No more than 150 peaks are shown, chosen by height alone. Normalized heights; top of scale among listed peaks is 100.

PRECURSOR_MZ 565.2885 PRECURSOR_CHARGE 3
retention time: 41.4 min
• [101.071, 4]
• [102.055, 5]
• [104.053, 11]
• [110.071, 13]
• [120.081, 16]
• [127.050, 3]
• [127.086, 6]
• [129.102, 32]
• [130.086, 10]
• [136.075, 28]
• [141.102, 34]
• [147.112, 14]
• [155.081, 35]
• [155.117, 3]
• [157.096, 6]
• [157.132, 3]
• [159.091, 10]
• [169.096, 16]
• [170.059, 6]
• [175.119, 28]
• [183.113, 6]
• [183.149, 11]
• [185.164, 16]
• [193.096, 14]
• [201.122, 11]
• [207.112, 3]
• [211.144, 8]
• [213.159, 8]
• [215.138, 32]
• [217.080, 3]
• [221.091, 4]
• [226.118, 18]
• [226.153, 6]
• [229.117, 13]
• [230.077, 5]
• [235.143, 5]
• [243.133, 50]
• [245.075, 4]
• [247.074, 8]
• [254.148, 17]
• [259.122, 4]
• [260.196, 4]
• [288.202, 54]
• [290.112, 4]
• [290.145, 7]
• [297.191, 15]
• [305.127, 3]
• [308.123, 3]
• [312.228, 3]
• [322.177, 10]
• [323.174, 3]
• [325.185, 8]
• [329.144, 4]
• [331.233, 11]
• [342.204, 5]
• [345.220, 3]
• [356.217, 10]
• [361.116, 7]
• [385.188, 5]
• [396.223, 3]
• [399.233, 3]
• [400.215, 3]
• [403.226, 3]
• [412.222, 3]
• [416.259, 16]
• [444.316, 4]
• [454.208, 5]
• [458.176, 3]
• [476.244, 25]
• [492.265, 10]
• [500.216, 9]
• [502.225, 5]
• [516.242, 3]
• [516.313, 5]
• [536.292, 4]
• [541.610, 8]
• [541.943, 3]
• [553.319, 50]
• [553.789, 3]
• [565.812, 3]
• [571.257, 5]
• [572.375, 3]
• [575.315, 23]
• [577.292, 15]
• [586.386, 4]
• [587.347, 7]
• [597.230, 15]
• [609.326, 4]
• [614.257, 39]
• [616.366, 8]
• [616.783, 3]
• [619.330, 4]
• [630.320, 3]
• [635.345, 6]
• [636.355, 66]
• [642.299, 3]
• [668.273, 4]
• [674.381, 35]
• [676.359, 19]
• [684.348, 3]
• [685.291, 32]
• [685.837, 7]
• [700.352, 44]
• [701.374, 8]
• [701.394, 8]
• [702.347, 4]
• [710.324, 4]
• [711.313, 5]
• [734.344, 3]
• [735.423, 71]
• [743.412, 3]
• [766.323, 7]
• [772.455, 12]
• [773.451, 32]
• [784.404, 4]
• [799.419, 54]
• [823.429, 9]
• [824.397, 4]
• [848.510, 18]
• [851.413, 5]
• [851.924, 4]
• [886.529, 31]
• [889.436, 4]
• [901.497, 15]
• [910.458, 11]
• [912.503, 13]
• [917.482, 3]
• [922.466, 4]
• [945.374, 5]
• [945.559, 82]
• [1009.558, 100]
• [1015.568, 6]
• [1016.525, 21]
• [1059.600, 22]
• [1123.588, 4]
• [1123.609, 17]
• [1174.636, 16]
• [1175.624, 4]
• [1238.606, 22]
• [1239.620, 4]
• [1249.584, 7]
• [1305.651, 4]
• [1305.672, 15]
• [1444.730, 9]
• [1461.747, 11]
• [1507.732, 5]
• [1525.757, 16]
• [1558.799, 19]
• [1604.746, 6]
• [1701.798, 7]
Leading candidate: APGVMDNPLVM[Oxidation]HQLR
Match probability: 99%
Mods: oxidation on M11
Chemical formula: C72H120N22O21S2
Calculated mass: 1692.8440 Da
Error: -0.2 ppm
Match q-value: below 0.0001
Protein: Myosin-6 (Myh6, Q02566)
Observed mass: 1692.844 Da
Marked peaks: 101.071: imm. Q; 104.053: imm. M; 110.071: imm. H; 141.102: a2; 169.096: b2; 175.119: y1; 226.118: b3; 254.148: internal PGV; 288.202: y2; 297.191: a4; 325.185: b4; 361.116: internal MDN; 385.188: internal PGVM; 399.233: y3-NH3; 400.215: y6(2+); 416.259: y3; 500.216: internal PGVMD; 536.292: y4-NH3; 541.610: y14(3+); 541.943: y14(3+) isotope; 553.319: y4; 553.789: y9-NH3(2+); 571.257: b6; 614.257: internal PGVMDN; 636.355: y5-CH4SO; 668.273: b7-NH3; 685.291: b7; 700.352: y5; 735.423: y6-CH4SO; 799.419: y6; 848.510: y7-CH4SO; 912.503: y7; 945.559: y8-CH4SO; 1009.558: y8; 1059.600: y9-CH4SO; 1123.609: y9; 1305.672: y11-CH4SO; 1461.747: y13-CH4SO; 1507.732: y13-H2O; 1525.757: y13; 1558.799: y14-CH4SO

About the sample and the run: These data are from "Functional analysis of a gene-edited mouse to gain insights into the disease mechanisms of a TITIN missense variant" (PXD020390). The sample derives from Mus musculus. The proteins had been digested by trypsin. MS used: Q Exactive.